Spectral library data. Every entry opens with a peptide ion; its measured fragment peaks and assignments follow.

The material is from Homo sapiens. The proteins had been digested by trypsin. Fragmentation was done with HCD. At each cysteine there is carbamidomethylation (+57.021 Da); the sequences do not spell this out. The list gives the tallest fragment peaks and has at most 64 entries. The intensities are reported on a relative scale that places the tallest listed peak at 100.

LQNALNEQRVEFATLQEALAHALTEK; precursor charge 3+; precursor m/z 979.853
    1210.642  100 = y11+
    242.150  92 = b2+
    953.541  88 = y9+
    1364.592  87
    1127.582  77
    974.493  76
    1128.065  75
    1348.703  74 = y24++
    1082.582  71 = y10+
    1635.698  68
    882.502  68 = y8+
    1293.533  65
    769.422  64 = y7+
    698.381  62 = y6+
    1199.623  55 = y21++
    1256.161  52 = y22++
    1064.429  50
    183.149  48
    923.418  47
    973.267  45
    975.840  45
    654.349  44 = b6+
    752.382  43 = y7-NH3+
    976.115  43
    561.327  43 = y5+
    383.193  40
    807.424  38
    799.409  38 = b14-NH3++
    1323.727  37 = y12+
    211.144  37
    1463.669  36
    968.193  35
    808.416  35 = b14++ M+1
    1079.514  34
    496.276  33
    1295.659  33 = b11+
    377.201  32 = y3+
    1193.598  32 = y11-NH3+
    1291.667  32 = y23++
    1424.762  31 = y13+
    1513.782  31 = b13+
    798.906  30 = b14-H2O++
    901.400  29
    1294.570  29
    1287.685  29
    567.351  28
    225.123  28 = b2-NH3+
    970.968  27
    648.343  27 = b11++
    855.448  27 = b15-H2O++
    947.181  26
    1514.742  26
    964.805  26
    1614.839  26 = b14+
    1727.897  26 = b15+
    568.256  26
    954.852  26
    807.915  25 = b14++
    1340.683  25
    482.261  25
    971.456  25
    258.145  25 = y2-H2O+
    1156.585  24
    490.285  24 = y4+
Conf.: 99%